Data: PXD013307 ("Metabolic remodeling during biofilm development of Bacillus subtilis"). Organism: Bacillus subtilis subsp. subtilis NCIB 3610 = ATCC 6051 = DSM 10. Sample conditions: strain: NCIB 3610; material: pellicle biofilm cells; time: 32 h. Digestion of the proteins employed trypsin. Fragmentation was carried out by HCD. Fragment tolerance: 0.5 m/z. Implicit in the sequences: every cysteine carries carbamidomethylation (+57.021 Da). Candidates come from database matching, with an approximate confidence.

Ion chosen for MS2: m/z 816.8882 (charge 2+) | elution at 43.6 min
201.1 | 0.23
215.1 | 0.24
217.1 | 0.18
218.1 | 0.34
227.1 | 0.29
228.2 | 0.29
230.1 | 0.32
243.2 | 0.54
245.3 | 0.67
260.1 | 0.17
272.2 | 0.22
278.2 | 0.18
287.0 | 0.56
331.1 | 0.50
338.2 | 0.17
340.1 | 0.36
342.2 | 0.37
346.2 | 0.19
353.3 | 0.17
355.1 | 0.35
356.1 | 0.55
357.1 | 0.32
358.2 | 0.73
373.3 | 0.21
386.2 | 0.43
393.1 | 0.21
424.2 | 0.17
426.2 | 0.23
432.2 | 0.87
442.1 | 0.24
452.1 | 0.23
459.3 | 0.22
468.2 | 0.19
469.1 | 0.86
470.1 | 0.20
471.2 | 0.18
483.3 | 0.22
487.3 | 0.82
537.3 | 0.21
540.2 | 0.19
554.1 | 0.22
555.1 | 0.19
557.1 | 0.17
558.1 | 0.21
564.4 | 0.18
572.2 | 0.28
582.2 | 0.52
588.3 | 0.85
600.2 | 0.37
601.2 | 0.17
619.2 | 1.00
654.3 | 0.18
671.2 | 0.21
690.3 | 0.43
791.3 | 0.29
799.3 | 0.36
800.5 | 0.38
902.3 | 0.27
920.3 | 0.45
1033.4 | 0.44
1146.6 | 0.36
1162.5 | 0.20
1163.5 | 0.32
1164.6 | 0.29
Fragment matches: {"278.2": "y2", "393.1": "y3", "619.2": "y5", "690.3": "y6", "791.3": "y7", "920.3": "y8", "1033.4": "y9", "1146.6": "y10", "245.3": "b2", "358.2": "b3", "487.3": "b4", "600.2": "b5", "260.1": "y2-18", "902.3": "y8-18", "227.1": "b2-18", "340.1": "b3-18", "469.1": "b4-18", "582.2": "b5-18", "217.1": "a2", "572.2": "a5", "470.1": "b4-18+i", "601.2": "b5+i"}
Proposed peptide: EDLELIETAPEDMK
Assignment confidence: very strong, 99%
Could also be: nothing close
Mods: none | Precursor mass error: +1.1 ppm | Explained intensity: 42% | Bonds covered: 10 of 13 | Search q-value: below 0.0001 | From protein: Aspartate--tRNA(Asp/Asn) ligase (aspS, O32038) | Organism: Bacillus subtilis